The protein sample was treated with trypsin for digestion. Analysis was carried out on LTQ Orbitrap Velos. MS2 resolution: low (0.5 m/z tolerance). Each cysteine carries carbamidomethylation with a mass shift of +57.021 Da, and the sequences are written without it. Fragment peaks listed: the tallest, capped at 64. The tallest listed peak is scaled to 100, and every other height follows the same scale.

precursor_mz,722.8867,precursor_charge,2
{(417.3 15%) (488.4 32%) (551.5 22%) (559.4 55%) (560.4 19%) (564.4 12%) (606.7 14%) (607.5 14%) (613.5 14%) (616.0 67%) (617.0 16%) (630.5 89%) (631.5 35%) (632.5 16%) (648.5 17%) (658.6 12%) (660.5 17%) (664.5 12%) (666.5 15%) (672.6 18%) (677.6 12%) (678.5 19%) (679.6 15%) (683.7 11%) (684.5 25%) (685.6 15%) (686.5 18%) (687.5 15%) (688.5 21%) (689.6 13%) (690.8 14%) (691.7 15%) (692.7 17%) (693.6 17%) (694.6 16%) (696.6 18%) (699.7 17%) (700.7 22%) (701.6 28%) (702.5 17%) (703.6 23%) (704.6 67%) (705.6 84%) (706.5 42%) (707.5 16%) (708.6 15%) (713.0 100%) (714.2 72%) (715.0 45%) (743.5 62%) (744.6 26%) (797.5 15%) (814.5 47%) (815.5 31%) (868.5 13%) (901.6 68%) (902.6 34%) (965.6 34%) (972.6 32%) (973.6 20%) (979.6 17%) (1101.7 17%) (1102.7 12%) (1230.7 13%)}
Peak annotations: 417.3 = y3 +NKR; 488.4 = y4 +A; 559.4 = y5 +A; 630.5 = y6 +A; 743.5 = y7 +L; 814.5 = y8 +A; 901.6 = y9 +S; 972.6 = y10 +A; 1101.7 = y11 +E; 551.5 = y11++; 1230.7 = y12 +E; 616.0 = y12++; 672.6 = y13++ +L; 684.5 = b7-H2O; 868.5 = b9-H2O; 613.5 = y6-NH3 or b6-H2O; 797.5 = b8-H2O or y8-NH3; 560.4 = y5 13C; 744.6 = y7 13C; 902.6 = y9 13C; 973.6 = y10 13C; 1102.7 = y11 13C
Proposed peptide: TLEEASALAAANKR 99%
Formula: C60H105N19O22
Error: -6.4 ppm
Intensity explained: 41%
Bond coverage: 11 of 13
Order not fixed by the main ion series: N12-R14